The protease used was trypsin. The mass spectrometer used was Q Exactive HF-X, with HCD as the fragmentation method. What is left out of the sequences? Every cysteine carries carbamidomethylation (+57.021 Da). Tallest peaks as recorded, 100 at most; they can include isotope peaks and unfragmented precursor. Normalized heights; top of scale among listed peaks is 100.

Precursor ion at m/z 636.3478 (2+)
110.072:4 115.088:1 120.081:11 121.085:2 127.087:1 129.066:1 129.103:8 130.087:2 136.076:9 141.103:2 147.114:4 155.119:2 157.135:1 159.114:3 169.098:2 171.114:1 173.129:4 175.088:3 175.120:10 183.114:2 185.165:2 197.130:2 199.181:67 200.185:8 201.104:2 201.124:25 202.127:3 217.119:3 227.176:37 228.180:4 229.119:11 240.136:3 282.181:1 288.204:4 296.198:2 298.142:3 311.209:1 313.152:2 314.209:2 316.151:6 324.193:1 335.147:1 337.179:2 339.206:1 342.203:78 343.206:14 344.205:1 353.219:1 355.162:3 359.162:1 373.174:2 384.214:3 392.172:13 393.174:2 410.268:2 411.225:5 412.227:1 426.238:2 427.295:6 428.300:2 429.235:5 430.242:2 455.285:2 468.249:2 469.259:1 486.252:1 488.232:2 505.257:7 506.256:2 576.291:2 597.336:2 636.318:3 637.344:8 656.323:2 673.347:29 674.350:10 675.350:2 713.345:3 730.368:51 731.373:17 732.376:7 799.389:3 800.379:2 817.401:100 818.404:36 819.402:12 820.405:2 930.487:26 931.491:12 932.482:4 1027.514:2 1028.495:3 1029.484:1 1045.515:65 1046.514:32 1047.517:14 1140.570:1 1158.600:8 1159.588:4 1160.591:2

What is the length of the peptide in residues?
It contains 12 residues.

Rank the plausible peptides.
ILDISGPALGCR, 99%

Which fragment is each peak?
141.103 internal PA-CO, 169.098 internal PA, 171.114 internal LG, 173.129 internal IS-CO, 175.120 y(1), 183.114 internal IS-H2O, 199.181 a(2), 200.185 a(2) isotope, 201.124 internal IS, 202.127 internal IS isotope, 227.176 b(2), 228.180 b(2) isotope, 229.119 internal LD, 282.181 internal PAL, 298.142 internal DIS-H2O, 313.152 internal SGPA, 314.209 a(3), 316.151 internal DIS, 324.193 b(3)-H2O, 335.147 y(2), 337.179 y(6)++, 339.206 internal GPAL, 342.203 b(3), 343.206 b(3) isotope, 373.174 internal DISG, 392.172 y(3), 393.174 y(3) isotope, 427.295 a(4), 428.300 a(4) isotope, 429.235 internal LDIS, 430.242 internal LDIS isotope, 455.285 b(4), 488.232 y(4)-NH3, 505.257 y(4), 506.256 y(4) isotope, 576.291 y(5), 656.323 y(6)-NH3, 673.347 y(6), 674.350 y(6) isotope, 675.350 y(6) 2nd isotope, 713.345 y(7)-NH3, 730.368 y(7), 731.373 y(7) isotope, 732.376 y(7) 2nd isotope, 799.389 y(8)-H2O, 800.379 y(8)-NH3, 817.401 y(8), 818.404 y(8) isotope, 819.402 y(8) 2nd isotope, 820.405 y(8) 3rd isotope, 930.487 y(9), 931.491 y(9) isotope, 1028.495 y(10)-NH3, 1045.515 y(10), 1046.514 y(10) isotope, 1047.517 y(10) 2nd isotope, 1158.600 y(11)

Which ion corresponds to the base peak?
The peak at m/z 817.401 is assigned to y(8), which represents the last 8 residues (SGPALGCR), charge 1+.